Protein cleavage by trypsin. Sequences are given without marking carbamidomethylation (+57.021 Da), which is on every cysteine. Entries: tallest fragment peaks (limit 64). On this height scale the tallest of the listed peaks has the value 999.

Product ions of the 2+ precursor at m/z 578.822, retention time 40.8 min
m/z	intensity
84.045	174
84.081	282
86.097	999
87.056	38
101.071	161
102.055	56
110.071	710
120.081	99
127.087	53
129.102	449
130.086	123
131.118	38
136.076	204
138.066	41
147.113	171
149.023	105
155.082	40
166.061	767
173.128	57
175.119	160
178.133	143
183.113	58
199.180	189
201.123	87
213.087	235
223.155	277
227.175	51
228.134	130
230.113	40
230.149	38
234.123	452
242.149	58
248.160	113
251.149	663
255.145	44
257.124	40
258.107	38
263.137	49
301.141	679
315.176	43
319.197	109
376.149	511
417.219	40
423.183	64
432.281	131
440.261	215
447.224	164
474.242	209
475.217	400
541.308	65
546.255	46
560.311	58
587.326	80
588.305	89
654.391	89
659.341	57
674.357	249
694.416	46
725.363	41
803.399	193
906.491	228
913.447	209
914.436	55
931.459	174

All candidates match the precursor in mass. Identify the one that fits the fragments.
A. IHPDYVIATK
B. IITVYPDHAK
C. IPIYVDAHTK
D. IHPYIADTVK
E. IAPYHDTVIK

A, IHPDYVIATK. Matched b and y ions by option: 8 for A, 2 for B, 3 for C, 3 for D and 1 for E.

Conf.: very high, 99%
Assigned peaks: 86.097 -> immonium L/I, 110.071 -> immonium H, 251.149 -> b2, 376.149 -> int. PDY, 129.102 -> y1-H2O, 475.217 -> int. PDYV, 84.081 -> immonium K-NH3, 223.155 -> a2, 906.491 -> y8, 136.076 -> immonium Y, 147.113 -> y1, 432.281 -> y4, 130.086 -> y1-NH3, 248.160 -> y2, 319.197 -> y3, 588.305 -> int. PDYVI, 659.341 -> int. PDYVIA, 694.416 -> y6, 725.363 -> b6, 230.149 -> y2-H2O
Looks chimeric with: ILQESLGGNAR, 2+, precursor 579.32. Ions: 175.119 -> y1, 227.175 -> b2, 417.219 -> y4, 474.242 -> y5, 587.326 -> y6, 674.357 -> y7, 803.399 -> y8, 931.459 -> y9